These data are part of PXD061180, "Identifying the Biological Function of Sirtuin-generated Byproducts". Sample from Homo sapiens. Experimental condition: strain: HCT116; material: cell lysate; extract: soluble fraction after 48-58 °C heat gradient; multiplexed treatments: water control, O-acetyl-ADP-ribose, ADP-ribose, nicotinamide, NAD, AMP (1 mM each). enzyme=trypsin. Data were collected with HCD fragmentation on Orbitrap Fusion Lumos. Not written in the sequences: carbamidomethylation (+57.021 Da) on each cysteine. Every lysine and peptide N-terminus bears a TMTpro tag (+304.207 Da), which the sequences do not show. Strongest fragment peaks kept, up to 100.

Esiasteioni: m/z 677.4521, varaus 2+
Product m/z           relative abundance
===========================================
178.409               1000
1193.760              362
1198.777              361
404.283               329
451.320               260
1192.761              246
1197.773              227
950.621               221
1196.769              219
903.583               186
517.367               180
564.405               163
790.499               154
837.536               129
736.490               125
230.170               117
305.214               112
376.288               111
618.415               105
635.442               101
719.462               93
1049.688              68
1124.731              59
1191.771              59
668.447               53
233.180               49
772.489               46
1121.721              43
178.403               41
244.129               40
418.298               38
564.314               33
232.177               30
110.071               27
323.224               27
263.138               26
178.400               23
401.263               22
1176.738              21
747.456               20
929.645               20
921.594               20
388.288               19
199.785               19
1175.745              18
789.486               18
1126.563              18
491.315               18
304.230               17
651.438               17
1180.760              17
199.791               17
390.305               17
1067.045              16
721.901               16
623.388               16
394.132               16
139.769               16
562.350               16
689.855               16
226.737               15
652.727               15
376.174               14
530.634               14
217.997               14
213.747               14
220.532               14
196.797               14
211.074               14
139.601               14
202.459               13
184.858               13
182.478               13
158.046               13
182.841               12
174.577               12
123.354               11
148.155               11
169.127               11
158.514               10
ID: VLTTALK (0.99)
Calculated monoisotopic mass: 1352.8888 Da
Share of listed intensity explained: 39%
Bond coverage: 6 of 6
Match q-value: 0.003
Taxon: Homo sapiens
Neutral mass: 1352.890 Da
Specificity: one end was not made by the enzyme
Order not fixed by the main ion series: none
Annotated peaks: tag ion (305.214); a1 (376.288); b1 (404.283); y1 (451.320); b2 (517.367); y2 (564.405); b3 (618.415); y3 (635.442); p-H2O++ (668.447); b4 (719.462); y4 (736.490); b5-H2O (772.489); b5 (790.499); y5 (837.536); b6 (903.583); y6 (950.621)